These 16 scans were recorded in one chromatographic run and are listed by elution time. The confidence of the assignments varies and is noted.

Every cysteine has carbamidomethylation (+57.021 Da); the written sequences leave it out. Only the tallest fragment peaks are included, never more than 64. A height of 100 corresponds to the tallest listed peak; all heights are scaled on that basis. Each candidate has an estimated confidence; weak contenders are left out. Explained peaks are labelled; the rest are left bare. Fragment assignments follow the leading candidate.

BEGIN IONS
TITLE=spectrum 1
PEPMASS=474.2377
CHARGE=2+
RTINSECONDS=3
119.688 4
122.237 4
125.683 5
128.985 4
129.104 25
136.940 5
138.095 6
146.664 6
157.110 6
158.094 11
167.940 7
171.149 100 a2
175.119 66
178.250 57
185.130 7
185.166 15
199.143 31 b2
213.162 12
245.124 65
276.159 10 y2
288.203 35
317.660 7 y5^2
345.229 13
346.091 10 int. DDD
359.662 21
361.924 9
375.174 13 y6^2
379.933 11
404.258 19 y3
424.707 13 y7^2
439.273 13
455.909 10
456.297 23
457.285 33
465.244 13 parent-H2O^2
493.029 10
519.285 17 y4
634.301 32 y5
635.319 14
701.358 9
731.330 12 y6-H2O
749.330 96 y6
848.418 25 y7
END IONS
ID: VVDDDKKE (0.95)
PTMs: none
Calculated mass: 946.4607 Da

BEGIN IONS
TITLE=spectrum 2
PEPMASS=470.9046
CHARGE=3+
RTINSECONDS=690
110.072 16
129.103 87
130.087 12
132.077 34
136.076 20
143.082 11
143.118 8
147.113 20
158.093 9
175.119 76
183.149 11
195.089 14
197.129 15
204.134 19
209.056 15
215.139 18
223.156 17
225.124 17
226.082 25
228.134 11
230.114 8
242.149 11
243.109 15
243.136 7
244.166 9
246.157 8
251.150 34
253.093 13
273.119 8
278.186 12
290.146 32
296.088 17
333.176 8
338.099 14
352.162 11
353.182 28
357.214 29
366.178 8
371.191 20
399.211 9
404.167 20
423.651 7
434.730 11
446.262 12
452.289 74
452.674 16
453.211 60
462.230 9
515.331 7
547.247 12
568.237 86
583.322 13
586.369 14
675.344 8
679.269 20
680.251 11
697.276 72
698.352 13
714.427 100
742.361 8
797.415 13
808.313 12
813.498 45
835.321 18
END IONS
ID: unknown

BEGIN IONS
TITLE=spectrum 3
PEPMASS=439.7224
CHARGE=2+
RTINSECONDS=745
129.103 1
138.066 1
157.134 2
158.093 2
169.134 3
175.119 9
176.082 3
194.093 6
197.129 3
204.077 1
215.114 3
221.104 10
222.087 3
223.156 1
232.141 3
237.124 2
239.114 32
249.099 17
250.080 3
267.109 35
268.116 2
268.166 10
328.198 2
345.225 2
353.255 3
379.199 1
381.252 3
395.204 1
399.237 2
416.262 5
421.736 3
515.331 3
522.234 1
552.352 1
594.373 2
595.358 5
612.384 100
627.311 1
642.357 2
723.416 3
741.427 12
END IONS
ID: unassigned
Several fragments fit a peptide of similar m/z: HEPVAIGR/2 at m/z 439.75, with 175.119 y1; 232.141 y2; 267.109 b2; 345.225 y3; 416.262 y4; 515.331 y5; 612.384 y6; 741.427 y7

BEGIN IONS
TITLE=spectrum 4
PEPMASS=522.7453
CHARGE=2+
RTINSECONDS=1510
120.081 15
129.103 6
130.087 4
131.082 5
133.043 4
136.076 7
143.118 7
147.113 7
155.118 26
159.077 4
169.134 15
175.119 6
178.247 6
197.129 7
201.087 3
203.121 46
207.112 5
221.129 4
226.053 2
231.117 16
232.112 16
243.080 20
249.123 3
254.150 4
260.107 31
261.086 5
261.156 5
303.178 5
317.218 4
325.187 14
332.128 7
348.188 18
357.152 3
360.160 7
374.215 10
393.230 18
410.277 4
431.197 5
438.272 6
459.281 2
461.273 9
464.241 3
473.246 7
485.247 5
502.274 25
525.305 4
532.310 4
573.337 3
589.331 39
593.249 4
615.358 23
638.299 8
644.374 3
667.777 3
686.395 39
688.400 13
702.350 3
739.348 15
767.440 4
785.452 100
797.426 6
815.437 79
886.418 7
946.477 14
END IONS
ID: no reliable match
Several fragments fit a peptide of similar m/z: VCPVGAISGGK/2 at m/z 522.78, with 147.113 y1; 260.107 b2; 261.156 y3; 348.188 y4; 461.273 y5; 532.310 y6; 589.331 y7; 688.400 y8; 785.452 y9

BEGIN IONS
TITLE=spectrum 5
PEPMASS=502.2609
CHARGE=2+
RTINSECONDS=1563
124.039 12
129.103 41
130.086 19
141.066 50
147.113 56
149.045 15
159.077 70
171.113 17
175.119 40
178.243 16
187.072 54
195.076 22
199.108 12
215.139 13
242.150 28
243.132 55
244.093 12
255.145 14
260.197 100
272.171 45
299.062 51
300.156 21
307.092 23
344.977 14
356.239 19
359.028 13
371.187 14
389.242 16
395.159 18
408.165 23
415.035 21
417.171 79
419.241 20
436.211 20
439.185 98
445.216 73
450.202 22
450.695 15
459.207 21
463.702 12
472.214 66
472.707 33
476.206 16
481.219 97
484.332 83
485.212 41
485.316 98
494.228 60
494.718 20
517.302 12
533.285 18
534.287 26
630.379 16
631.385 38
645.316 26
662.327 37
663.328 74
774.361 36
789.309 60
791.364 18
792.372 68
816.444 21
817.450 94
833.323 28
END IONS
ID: not identified
Several fragments fit a peptide of similar m/z: GEGELQEIK/2 at m/z 501.76, with 147.113 y1; 187.072 b2; 244.093 b3; 260.197 y2; 389.242 y3; 517.302 y4; 630.379 y5; 816.444 y7

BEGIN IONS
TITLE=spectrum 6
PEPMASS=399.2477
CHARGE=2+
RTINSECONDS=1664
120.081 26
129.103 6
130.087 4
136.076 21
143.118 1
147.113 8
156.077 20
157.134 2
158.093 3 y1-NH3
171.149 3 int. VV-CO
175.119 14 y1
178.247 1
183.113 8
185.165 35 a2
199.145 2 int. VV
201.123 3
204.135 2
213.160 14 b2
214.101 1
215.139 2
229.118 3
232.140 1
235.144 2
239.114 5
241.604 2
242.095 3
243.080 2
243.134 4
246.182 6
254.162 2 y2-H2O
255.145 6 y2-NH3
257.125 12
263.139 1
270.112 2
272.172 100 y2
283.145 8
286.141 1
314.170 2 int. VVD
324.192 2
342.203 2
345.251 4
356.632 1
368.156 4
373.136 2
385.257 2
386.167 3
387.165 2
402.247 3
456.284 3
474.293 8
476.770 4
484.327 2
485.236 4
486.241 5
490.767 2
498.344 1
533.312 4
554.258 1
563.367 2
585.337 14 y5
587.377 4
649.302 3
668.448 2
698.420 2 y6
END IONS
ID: VIVVDPR (0.45); alternatively other (0.55)

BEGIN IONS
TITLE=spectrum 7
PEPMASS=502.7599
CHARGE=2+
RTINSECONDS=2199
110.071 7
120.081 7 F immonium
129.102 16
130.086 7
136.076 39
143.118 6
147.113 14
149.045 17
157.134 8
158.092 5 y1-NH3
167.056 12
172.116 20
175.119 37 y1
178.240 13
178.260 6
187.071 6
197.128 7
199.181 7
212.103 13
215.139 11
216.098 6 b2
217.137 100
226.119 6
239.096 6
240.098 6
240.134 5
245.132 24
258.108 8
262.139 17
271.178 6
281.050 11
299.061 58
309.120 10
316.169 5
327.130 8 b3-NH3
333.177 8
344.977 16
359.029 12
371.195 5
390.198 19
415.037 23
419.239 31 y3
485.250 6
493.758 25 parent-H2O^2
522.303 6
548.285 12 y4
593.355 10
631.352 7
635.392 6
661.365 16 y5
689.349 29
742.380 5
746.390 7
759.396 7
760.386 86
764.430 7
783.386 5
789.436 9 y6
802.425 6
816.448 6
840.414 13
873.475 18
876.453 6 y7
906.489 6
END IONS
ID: QSQLEPFR (0.95)
PTMs: none
Calculated mass: 1003.5087 Da

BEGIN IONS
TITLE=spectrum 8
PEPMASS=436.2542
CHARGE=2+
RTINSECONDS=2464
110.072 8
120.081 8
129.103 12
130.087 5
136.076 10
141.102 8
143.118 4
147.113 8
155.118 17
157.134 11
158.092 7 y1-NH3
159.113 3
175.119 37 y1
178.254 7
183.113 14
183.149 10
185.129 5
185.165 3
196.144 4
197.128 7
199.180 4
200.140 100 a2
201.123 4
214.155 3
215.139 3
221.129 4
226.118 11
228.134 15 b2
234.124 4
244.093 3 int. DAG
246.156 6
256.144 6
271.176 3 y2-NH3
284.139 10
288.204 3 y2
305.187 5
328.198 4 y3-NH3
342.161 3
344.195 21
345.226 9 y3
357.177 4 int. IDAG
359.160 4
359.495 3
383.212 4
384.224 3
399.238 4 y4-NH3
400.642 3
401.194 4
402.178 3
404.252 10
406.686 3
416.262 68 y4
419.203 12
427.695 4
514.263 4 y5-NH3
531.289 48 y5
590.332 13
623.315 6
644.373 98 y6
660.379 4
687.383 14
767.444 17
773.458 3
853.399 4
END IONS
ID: NIIDAGIR (0.95)
PTMs: none
Calculated mass: 870.4923 Da

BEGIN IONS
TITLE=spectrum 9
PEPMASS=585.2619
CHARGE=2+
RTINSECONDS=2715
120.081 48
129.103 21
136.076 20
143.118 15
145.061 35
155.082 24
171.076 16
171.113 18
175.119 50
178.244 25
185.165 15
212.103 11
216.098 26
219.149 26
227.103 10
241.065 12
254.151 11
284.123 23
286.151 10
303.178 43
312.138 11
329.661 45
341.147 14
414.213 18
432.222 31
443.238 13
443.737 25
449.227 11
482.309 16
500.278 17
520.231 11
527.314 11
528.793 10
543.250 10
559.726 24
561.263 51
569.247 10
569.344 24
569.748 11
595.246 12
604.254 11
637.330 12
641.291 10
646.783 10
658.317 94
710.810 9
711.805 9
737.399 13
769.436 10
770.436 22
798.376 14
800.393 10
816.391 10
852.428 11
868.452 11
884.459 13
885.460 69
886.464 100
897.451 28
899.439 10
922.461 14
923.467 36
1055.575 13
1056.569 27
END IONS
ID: not identified

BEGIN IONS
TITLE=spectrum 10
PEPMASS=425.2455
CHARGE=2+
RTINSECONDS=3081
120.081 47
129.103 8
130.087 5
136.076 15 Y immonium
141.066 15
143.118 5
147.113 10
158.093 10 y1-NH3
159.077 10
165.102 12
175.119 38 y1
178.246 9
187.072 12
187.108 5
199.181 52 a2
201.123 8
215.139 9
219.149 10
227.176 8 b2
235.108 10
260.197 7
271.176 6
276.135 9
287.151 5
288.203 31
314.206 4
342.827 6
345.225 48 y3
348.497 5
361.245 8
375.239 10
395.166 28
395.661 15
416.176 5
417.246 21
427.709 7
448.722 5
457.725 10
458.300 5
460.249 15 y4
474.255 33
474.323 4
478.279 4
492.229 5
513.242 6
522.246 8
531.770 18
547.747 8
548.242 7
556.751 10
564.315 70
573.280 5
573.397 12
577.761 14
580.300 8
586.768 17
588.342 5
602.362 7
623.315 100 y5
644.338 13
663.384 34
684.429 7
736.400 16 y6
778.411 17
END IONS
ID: LIYDLGR (0.80); alternatively other (0.20)

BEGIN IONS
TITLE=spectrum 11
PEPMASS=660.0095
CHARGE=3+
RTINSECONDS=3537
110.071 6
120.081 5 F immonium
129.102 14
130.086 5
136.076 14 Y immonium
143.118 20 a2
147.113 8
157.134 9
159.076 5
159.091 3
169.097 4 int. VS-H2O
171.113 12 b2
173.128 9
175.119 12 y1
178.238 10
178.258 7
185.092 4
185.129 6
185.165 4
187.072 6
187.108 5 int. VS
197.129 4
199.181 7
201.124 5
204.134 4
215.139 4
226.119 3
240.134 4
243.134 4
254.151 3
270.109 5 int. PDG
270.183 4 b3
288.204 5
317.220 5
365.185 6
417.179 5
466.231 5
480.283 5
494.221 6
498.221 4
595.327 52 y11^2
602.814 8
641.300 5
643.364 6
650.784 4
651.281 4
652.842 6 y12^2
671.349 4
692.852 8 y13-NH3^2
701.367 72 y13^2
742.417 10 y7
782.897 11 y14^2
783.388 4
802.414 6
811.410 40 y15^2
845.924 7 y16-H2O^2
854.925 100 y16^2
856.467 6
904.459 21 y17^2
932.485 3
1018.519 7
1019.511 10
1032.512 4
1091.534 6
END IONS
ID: GLVSGYPDGSFRPGQVVSR (0.99)
PTMs: none
Calculated mass: 1977.0068 Da

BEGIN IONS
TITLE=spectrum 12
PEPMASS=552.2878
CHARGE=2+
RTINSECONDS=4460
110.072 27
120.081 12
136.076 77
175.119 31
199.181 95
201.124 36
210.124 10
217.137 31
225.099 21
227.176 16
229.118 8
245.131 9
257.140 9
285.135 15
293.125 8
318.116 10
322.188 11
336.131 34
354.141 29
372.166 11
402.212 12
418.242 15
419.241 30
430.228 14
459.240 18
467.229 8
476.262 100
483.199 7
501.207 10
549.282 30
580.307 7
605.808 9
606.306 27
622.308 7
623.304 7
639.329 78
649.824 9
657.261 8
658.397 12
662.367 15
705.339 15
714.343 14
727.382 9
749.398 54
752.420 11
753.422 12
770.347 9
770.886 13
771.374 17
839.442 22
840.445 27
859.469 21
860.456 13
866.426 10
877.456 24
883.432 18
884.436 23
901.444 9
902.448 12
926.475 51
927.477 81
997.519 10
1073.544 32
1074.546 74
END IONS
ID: no reliable match

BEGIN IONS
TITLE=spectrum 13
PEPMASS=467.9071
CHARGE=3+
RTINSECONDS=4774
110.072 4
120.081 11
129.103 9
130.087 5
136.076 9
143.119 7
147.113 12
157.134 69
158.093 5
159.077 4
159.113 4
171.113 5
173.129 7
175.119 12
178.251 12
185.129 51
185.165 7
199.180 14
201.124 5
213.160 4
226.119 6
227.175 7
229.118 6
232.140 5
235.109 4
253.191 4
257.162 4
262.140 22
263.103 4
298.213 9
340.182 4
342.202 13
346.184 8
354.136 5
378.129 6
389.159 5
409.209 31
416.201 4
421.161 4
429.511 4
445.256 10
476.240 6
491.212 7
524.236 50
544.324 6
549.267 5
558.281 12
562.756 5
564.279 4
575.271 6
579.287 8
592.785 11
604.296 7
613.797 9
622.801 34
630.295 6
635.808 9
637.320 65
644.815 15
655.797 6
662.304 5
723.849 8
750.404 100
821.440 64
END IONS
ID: none found

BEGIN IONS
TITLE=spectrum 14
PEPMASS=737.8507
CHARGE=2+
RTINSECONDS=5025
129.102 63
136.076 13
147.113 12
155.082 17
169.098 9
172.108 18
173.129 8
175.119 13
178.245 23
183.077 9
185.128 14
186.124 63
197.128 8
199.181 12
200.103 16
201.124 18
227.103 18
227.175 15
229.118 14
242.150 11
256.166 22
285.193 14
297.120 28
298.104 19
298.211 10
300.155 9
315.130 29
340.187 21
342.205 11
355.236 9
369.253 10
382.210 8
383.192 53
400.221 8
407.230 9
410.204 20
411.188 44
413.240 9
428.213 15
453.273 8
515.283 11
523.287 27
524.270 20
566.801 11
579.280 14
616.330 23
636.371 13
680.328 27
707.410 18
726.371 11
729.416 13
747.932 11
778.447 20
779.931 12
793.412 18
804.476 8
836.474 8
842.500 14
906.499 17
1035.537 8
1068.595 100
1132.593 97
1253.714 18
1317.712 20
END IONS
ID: no confident match

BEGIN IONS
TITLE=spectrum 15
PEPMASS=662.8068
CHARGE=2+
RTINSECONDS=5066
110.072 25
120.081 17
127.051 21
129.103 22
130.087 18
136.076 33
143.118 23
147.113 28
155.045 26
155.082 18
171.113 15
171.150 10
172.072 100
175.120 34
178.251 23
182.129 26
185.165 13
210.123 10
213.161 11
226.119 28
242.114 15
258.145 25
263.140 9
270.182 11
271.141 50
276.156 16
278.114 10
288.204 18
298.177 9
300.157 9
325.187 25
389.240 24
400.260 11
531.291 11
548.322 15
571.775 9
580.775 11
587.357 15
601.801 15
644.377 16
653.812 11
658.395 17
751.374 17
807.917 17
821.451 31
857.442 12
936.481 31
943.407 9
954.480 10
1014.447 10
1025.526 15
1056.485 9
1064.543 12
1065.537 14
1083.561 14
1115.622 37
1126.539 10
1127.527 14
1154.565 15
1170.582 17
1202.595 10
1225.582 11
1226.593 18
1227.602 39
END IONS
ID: no peptide assigned

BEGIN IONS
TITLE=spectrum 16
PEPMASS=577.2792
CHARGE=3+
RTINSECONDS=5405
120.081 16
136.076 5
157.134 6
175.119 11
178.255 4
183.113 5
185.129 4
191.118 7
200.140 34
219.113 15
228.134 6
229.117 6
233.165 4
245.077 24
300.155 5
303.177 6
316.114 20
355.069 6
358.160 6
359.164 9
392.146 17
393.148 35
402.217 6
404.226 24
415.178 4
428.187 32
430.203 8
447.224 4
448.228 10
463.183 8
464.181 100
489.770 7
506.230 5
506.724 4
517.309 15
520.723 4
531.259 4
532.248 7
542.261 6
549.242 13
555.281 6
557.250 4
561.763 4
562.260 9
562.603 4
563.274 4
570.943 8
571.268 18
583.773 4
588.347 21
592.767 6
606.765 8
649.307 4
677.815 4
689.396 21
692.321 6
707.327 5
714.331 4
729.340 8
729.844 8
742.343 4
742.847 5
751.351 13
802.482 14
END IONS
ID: not identified

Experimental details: Organism(s): Moorella thermoacetica ATCC 39073. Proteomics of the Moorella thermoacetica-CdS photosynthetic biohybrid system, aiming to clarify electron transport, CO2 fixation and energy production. Sample details: strain: ATCC 39073. Digest: trypsin. Spectra were acquired by HCD fragmentation; the instrument was Orbitrap Fusion Lumos.